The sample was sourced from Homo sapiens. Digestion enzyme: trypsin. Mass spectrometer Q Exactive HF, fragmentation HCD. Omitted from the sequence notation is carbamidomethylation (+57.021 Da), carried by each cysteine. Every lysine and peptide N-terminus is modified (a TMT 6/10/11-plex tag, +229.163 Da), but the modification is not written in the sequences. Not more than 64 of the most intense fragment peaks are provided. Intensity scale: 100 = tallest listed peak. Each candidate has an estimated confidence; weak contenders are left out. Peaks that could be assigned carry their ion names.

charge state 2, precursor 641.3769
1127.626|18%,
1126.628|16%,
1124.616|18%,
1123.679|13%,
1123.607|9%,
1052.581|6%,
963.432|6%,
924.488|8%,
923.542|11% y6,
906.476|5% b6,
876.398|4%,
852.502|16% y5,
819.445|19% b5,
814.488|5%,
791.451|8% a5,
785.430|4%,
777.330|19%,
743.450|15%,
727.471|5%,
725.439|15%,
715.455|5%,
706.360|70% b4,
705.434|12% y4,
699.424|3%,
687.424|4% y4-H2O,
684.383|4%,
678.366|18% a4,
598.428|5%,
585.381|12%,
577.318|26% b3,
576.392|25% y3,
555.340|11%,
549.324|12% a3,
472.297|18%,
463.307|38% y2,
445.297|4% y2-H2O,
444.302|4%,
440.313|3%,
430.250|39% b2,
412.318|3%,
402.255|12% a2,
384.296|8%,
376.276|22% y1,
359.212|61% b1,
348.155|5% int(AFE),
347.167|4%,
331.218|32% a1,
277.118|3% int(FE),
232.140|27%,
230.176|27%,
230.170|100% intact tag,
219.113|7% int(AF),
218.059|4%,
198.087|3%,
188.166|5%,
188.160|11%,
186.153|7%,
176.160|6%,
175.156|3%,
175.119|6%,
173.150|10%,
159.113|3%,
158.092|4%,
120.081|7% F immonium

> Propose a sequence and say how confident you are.
EAFEISK
Certainty: 0.99

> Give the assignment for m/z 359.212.
The signal at m/z 359.212 is annotated b1: the first residue (E), charge 1+.

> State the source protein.
14-3-3 protein eta (YWHAH, Q04917), residues 156 to 162 (shared; other genes: 2).

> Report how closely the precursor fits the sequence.
We calculate m/z 641.3764, so the error is +0.8 ppm.

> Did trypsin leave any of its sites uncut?
Missed cleavages: none.